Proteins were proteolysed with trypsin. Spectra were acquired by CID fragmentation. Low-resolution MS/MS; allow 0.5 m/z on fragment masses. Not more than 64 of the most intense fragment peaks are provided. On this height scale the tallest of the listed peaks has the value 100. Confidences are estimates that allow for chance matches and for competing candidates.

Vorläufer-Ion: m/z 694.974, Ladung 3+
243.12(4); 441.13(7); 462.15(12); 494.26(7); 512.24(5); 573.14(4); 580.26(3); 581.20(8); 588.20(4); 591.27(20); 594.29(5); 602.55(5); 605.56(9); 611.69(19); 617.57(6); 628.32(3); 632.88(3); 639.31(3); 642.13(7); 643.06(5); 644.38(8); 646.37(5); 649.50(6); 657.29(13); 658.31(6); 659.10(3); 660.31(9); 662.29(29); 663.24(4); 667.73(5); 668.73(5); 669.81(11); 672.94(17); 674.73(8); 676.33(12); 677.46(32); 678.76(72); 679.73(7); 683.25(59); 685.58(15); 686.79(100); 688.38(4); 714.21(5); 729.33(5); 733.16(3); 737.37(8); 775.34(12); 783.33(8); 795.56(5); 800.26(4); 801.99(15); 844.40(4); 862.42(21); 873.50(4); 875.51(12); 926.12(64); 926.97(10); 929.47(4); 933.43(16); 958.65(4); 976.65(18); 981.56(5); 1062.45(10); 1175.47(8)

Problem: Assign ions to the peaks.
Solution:
y4: 494.26
y5: 657.29
y7: 873.50
y10²⁺: 644.38
y11²⁺: 672.94
y12²⁺: 737.37
y13²⁺: 801.99
y14²⁺: 875.51
y15²⁺: 926.12
y16²⁺: 976.65
b10²⁺: 605.56
b11²⁺: 649.50
b13²⁺: 795.56
y5-H2O: 639.31
y5 iso1: 658.31

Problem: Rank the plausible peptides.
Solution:
* MTTFEEGERESEYGYVR (99%)

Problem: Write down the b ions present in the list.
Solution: b10, b11 and b13.